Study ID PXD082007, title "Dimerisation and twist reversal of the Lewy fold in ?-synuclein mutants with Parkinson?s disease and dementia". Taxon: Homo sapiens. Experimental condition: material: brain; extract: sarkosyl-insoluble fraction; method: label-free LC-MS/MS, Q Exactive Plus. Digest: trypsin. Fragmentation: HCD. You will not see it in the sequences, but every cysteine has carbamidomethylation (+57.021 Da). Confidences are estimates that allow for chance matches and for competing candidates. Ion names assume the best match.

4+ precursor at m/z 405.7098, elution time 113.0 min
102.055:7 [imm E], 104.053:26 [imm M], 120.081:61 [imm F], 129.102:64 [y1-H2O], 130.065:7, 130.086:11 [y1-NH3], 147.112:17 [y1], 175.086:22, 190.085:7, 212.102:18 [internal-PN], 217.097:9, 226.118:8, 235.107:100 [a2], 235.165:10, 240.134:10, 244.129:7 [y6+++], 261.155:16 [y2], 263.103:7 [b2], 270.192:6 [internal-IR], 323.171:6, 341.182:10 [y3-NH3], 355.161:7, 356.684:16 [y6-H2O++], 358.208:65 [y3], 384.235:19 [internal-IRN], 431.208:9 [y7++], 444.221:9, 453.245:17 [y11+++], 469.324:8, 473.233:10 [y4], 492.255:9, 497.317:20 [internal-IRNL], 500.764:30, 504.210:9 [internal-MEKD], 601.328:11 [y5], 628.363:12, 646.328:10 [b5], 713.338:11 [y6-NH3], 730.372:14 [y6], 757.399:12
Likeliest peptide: DFIRNLMEKDPNK
Estimated probability: 0.99
Mods: none | Calculated monoisotopic mass: 1618.8137 Da | Explained intensity: 77% | Backbone bonds with an ion: 9 of 12 | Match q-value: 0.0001 | Protein match: Calcium/calmodulin-dependent protein kinase type 1D (CAMK1D, Q8IU85) | Precursor neutral mass: 1618.810 Da